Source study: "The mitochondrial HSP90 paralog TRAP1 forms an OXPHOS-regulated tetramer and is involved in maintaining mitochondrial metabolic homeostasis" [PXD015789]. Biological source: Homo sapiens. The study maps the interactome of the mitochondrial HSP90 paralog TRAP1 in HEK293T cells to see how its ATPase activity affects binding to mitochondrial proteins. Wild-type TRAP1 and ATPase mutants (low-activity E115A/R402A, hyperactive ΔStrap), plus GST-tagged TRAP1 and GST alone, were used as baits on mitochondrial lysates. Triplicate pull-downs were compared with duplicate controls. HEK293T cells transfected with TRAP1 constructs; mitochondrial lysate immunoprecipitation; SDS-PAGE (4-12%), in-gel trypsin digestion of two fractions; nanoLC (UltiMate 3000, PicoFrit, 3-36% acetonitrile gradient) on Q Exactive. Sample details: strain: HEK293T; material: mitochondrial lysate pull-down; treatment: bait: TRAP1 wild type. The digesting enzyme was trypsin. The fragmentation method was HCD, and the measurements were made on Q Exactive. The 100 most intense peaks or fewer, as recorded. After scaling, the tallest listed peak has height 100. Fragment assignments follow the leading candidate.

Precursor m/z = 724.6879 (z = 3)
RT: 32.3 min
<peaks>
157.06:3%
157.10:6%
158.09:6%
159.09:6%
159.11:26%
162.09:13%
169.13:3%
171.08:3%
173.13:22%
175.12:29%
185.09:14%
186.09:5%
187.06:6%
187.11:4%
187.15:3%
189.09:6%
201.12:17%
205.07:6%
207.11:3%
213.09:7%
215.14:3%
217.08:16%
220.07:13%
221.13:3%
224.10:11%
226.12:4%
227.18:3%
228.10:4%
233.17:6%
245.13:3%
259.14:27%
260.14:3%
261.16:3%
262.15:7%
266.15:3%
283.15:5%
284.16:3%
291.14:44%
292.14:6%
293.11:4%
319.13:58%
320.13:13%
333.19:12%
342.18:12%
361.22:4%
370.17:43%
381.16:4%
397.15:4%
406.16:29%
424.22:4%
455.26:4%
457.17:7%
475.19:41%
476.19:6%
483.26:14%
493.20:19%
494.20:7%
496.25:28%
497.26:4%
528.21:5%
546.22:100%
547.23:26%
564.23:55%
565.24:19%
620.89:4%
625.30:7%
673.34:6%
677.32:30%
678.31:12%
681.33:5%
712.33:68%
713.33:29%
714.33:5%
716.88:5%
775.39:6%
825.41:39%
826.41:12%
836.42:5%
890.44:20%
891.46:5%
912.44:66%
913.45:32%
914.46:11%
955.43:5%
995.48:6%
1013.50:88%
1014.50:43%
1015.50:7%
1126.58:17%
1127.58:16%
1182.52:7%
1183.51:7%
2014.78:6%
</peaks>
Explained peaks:
546.22 → b5-H2O+
1013.50 → y9+
712.33 → y6+
912.44 → y8+
319.13 → b2+
564.23 → b5+
291.14 → a2+
370.17 → PSGQ internal
1014.50 → y9+ M+1
475.19 → b4-H2O+
825.41 → y7+
913.45 → y8+ M+1
677.32 → b6+
175.12 → y1+
713.33 → y6+ M+1
406.16 → b3+
496.25 → y4+
547.23 → b5-H2O+ M+1
173.13 → SL-CO internal
565.24 → b5+ M+1
493.20 → b4+
201.12 → SL internal
1126.58 → y10+
1127.58 → y10+ M+1
217.08 → ES internal
185.09 → PS internal
483.26 → PSGQL internal
162.09 → a1+
320.13 → b2+ M+1
826.41 → y7+ M+1
333.19 → y3+
914.46 → y8+ M+2
1015.50 → y9+ M+2
494.20 → b4+ M+1
262.15 → y2+
625.30 → y5+
292.14 → a2+ M+1
157.10 → PS-CO internal
189.09 → TS internal
476.19 → b4-H2O+ M+1
158.09 → y1-NH3+
995.48 → y9-H2O+
186.09 → GQ internal
714.33 → y6+ M+2
497.26 → y4+ M+1
293.11 → EY internal
187.15 → LT-CO internal
215.14 → LT internal
245.13 → y2-NH3+
171.08 → TS-H2O internal
Top candidate: [+26.0157]-YESSALPSGQLTSLSEYASR
Certainty: good
Mods: an acetaldehyde adduct on the N-terminus | Theoretical neutral mass: 2171.0382 Da | Precursor mass error: +1.7 ppm | Matched intensity: 80% | Bond coverage: 15 of 19 | Protein: Heat shock protein 75 kDa, mitochondrial (TRAP1, Q12931) | Stretches of unproven order: Y1-E2, P7-Q10